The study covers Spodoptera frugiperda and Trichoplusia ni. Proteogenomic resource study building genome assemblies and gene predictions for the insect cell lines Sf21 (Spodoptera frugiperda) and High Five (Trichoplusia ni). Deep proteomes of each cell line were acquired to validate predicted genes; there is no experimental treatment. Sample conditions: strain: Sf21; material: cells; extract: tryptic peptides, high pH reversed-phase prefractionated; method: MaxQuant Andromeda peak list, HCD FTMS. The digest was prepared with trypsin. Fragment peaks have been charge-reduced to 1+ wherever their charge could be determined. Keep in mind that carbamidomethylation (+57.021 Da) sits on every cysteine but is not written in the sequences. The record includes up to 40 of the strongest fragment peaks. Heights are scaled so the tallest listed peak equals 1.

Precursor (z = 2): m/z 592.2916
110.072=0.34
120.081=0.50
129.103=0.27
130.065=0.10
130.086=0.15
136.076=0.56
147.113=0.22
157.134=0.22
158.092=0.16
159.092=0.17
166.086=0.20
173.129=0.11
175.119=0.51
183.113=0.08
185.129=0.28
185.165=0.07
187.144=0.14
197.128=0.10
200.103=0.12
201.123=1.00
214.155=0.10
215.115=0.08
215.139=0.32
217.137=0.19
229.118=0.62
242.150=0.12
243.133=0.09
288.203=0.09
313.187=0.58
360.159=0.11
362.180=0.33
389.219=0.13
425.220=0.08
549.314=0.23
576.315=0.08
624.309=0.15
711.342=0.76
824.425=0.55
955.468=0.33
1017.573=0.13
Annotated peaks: 175.119 y1, 624.309 y5, 711.342 y6, 824.425 y7, 955.468 y8, 229.118 b2, 360.159 b3, 158.092 y1-NH3, 201.123 a2, 120.081 immonium F
Sequences that fit:
  DLMLSNFTSR (prob. 99%)
Mods: none; Precursor error: -1.4 ppm; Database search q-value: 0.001; Order taken from the database: D1-L2, N6-S9